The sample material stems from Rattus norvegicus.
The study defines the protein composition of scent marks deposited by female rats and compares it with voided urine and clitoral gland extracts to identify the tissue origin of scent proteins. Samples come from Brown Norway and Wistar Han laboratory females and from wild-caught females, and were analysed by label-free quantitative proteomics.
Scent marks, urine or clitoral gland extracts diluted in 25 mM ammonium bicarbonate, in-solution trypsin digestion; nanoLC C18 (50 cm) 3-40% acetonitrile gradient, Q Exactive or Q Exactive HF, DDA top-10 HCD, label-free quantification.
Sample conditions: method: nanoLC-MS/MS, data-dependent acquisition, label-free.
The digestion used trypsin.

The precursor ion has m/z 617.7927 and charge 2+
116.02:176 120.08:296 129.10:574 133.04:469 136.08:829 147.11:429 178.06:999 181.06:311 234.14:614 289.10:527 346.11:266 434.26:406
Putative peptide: C(+57.02)QYYSVSLSK
Assignment confidence: likely, 80%
Fragment annotation: {"imm Y": 136.08, "y2": 234.14, "y1-H2O": 129.10, "b2": 289.10, "a1": 133.04, "y1": 147.11, "y4": 434.26}